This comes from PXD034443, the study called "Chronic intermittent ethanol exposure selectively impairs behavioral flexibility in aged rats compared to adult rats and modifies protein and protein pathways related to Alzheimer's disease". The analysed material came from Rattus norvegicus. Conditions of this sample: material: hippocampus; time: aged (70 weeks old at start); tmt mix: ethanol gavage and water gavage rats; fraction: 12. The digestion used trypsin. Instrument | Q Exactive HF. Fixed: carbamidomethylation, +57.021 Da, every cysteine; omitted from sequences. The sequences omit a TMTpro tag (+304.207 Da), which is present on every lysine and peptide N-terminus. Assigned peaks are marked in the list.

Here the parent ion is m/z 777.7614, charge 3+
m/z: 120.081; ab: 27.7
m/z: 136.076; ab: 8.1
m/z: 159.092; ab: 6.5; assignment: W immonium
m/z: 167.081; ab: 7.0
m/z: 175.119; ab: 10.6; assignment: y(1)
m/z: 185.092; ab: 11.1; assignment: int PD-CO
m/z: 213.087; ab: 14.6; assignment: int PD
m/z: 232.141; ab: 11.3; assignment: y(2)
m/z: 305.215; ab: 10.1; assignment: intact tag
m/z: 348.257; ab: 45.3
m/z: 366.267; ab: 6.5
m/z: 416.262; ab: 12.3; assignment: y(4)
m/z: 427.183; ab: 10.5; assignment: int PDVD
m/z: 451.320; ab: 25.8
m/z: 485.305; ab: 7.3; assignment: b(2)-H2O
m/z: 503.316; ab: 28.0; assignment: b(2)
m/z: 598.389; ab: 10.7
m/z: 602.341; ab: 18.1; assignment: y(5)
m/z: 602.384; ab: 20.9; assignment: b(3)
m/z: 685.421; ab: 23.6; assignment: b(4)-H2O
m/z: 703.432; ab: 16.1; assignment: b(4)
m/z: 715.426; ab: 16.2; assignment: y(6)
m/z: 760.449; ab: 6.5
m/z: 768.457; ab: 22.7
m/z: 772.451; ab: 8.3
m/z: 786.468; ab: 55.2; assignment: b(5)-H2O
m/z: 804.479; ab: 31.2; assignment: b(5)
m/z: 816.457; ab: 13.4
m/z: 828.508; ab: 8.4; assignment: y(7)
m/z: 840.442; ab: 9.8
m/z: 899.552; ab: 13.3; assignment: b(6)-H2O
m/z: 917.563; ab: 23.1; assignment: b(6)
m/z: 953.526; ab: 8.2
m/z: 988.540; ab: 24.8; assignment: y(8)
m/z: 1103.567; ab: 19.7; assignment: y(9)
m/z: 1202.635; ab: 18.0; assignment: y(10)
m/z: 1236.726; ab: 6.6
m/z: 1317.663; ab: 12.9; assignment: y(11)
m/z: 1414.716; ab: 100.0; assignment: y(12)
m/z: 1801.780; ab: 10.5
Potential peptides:
* PTVTTIPDVDCLLWAIGR | high, 99%
Mods: only the fixed ones; Elemental formula: C99[13C]7H172N24[15N]2O30S; Protein match: Glutathione reductase (Gsr, P70619); Location: 220-237; Taxon: Rattus norvegicus